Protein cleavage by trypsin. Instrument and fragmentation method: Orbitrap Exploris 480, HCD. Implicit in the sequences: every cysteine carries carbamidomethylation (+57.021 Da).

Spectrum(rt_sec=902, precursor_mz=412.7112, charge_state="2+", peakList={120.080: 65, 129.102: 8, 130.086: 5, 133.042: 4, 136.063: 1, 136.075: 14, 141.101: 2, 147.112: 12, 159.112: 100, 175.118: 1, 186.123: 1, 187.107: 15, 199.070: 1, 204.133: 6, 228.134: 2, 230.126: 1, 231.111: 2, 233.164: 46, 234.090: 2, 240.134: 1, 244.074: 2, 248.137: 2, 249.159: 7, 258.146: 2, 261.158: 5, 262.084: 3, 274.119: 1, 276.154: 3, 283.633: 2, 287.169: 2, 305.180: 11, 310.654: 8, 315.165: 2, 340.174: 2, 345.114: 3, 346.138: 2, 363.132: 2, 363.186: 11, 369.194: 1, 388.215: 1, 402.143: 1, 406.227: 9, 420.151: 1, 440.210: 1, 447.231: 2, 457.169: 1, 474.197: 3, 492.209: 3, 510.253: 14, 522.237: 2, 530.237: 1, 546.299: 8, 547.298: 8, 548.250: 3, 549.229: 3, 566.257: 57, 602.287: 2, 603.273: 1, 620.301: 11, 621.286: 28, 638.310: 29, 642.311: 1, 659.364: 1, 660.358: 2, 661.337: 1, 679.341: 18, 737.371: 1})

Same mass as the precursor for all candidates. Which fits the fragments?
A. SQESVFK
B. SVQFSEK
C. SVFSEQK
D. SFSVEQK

Candidate B, SVQFSEK.

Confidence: confident, 99%
Ions assigned: 159.112 (a2), 120.080 (F immonium), 638.310 (y5), 621.286 (y5-NH3), 187.107 (b2), 510.253 (y4), 147.112 (y1), 620.301 (y5-H2O), 363.186 (y3), 129.102 (y1-H2O), 310.654 (y5-H2O 2+), 130.086 (y1-NH3), 276.154 (y2), 492.209 (int. QFSE), 315.165 (b3), 228.134 (int. VQ), 258.146 (y2-H2O), 287.169 (a3), 369.194 (y6 2+)